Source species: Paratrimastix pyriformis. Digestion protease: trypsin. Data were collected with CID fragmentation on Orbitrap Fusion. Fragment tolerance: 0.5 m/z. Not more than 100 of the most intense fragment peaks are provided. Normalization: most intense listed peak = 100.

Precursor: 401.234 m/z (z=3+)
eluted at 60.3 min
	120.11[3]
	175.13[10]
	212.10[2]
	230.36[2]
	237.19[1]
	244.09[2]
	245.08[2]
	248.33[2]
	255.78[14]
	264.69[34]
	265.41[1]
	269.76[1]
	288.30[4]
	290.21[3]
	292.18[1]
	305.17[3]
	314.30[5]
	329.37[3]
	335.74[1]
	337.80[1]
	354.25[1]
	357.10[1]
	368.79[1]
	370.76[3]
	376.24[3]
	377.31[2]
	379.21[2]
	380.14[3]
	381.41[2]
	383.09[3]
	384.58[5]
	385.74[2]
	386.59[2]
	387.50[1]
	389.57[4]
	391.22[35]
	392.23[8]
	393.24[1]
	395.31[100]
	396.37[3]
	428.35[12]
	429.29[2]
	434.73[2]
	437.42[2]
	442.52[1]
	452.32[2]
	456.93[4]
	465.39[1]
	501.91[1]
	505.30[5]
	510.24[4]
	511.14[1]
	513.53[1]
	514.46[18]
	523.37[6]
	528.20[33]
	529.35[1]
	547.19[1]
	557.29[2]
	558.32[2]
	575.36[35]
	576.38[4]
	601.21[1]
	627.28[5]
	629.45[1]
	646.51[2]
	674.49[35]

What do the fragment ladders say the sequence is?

The 3+ precursor at m/z 401.234 corresponds to a neutral mass of 1200.680 Da.

y ladder (C-terminus first), start = water + proton (19.018):
y1 175.13: +156.11 = R
y2 290.21: +115.08 = D
y3 391.22: +101.01 = T
y4 528.20: +136.98 = H
y5 627.28: +99.08 = V
Final y -> MH+: 574.41 = residues left unassigned

Series: b; read from: N-terminus; start: a proton (1.007):
b2 428.35: +427.34 = a gap that could be P + T, or V + V, after taking off the terminal +229.16
b3 575.36: +147.01 = F
b4 674.49: +99.13 = V

Combined: [427.34 Da]FVHTDR. These steps give only the mass of each gap.

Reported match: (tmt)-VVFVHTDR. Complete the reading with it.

427.34 Da is (tmt)-VV, whose residues add up to 427.300.
The peptide's calculated mass is 1200.682 Da.

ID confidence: high, 99%
Marked peaks:
y1	175.13
y2	290.21
y3	391.22
y4	528.20
y4++	264.69
y5	627.28
y5++	314.30
b2	428.35
b3	575.36
b4	674.49
b6++	456.93
b7++	514.46
y4-H2O	510.24
y4-H2O++	255.78
precursor-H2O+++	395.31
imm F	120.11
y3 M+1	392.23
b2 M+1	429.29
y4-H2O M+1	511.14
y4 M+1	529.35
b3 M+1	576.38